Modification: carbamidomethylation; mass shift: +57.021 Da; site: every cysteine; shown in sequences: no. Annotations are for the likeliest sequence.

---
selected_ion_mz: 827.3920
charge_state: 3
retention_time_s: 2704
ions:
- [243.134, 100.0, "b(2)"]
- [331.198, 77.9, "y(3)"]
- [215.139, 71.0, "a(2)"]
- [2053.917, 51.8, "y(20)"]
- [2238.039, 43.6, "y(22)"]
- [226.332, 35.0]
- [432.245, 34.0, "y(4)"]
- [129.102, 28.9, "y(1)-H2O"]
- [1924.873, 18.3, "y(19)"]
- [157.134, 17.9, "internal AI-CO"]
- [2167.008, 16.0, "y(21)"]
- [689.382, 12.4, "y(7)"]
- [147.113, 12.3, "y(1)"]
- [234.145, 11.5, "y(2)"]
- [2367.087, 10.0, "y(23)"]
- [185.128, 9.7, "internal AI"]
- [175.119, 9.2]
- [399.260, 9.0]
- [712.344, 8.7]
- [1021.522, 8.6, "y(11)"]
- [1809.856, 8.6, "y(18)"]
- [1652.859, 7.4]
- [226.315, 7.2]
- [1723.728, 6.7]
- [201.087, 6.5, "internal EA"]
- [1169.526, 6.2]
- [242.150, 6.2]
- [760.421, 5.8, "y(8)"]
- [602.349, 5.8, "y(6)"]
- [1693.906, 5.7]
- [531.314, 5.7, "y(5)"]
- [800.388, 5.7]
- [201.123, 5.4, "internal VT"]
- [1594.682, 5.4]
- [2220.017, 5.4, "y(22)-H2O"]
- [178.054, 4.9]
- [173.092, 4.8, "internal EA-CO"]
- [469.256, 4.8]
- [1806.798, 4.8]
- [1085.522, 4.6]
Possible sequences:
#1 LEAIEDDSARETESSSASAVTPSK (prob. 99%)
Mods: none; Molecular formula: C100H166N28O45; Theoretical neutral mass: 2479.1562 Da; Precursor mass error: -0.8 ppm; Bonds covered: 15 of 23; Species: Rattus norvegicus; Order taken from the database: D7-E13

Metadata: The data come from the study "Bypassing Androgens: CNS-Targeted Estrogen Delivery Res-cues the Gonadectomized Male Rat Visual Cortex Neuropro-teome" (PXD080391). The sample was obtained from Rattus norvegicus. Experimental condition: strain: Brown Norway; material: visual cortex. The proteins were cleaved with trypsin. Data acquired on Orbitrap Exploris 480.